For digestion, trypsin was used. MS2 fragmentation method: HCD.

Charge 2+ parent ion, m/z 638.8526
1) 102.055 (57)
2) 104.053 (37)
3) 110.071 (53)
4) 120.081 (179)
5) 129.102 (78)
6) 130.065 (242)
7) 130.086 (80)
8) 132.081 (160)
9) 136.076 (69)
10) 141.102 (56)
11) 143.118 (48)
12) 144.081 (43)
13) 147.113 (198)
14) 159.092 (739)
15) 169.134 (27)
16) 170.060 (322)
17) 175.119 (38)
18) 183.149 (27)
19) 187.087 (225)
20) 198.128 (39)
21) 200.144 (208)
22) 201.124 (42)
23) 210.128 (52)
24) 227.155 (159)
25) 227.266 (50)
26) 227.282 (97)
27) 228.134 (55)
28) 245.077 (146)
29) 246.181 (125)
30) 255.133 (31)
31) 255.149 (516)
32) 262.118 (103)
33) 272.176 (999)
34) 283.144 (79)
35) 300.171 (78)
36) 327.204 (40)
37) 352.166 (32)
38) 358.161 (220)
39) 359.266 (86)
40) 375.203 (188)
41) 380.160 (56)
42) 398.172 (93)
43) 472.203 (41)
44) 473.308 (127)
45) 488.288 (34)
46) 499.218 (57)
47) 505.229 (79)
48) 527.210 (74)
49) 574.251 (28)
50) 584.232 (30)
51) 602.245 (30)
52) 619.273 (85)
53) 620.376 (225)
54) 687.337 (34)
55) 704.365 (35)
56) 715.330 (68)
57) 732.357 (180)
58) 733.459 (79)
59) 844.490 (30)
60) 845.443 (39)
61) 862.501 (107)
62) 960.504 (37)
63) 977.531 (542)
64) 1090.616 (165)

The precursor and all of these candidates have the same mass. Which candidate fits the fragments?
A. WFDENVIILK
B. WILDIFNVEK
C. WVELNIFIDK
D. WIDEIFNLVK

D, i.e. WIDEIFNLVK.

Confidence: firm, 99%
Peak labels: 147.113 y1; 246.181 y2; 359.266 y3; 473.308 y4; 620.376 y5; 733.459 y6; 862.501 y7; 977.531 y8; 1090.616 y9; 300.171 b2; 129.102 y1-H2O; 130.086 y1-NH3; 844.490 y7-H2O; 960.504 y8-NH3; 272.176 a2; 228.134 internal NL; 245.077 internal DE; 262.118 internal FN; 327.204 internal NLV; 358.161 internal IDE; 375.203 internal IFN; 488.288 internal IFNL; 505.229 internal DEIF; 102.055 imm. E; 120.081 imm. F; 159.092 imm. W